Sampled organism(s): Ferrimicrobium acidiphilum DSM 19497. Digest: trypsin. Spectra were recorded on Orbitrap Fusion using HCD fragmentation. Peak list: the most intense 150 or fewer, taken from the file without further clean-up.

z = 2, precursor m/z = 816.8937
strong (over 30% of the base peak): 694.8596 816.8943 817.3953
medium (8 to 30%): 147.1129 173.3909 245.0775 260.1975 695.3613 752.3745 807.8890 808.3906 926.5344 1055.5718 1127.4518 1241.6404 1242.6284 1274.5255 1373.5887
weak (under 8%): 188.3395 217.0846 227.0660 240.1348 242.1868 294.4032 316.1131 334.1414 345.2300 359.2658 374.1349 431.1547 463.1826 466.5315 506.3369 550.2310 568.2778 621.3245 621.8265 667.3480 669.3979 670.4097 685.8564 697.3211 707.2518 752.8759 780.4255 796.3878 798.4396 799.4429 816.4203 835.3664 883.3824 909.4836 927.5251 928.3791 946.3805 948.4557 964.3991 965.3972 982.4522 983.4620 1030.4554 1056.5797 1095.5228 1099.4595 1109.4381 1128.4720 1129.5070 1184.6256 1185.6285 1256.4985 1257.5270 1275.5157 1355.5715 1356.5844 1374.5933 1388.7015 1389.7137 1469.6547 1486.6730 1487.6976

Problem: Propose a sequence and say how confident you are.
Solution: EDFGEEKEYFVLK (very strong)

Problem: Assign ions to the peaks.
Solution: 147.1129 y1; 260.1975 y2; 359.2658 y3; 506.3369 y4; 669.3979 y5; 798.4396 y6; 926.5344 y7; 1055.5718 y8; 1184.6256 y9; 1241.6404 y10; 621.3245 y10++; 1388.7015 y11; 694.8596 y11++; 752.3745 y12++; 245.0775 b2; 707.2518 b6; 1127.4518 b9; 1274.5255 b10; 1373.5887 b11; 1486.6730 b12; 242.1868 y2-H2O; 780.4255 y6-H2O; 685.8564 y11-H2O++; 227.0660 b2-H2O; 374.1349 b3-H2O; 431.1547 b4-H2O; 946.3805 b8-H2O; 1109.4381 b9-H2O; 1355.5715 b11-H2O; 1469.6547 b12-NH3; 217.0846 a2; 1099.4595 a9; 807.8890 precursor-H2O++; 816.8943 precursor++; 316.1131 int. GEE; 334.1414 int. FGE; 463.1826 int. FGEE; 568.2778 int. KEYF; 621.8265 y10++ isotope; 695.3613 y11++ isotope; 752.8759 y12++ isotope; 799.4429 y6 isotope; 808.3906 precursor-H2O++ isotope; 817.3953 precursor++ isotope; 1056.5797 y8 isotope; 1185.6285 y9 isotope; 1356.5844 b11-H2O isotope; 1374.5933 b11 isotope; 1389.7137 y11 isotope

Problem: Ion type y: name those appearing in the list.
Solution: y1, y2, y3, y4, y5, y6, y7, y8, y9, y10, y11 and y12.

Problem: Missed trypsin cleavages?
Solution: Yes, 1; the enzyme did not cut after K7.

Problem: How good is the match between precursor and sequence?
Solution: The mass error is +0.6 ppm, as the calculated m/z is 816.8932.

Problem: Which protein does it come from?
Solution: RNA polymerase-binding transcription factor CarD (carD, A0A0D8FXJ4), residues 26 to 38.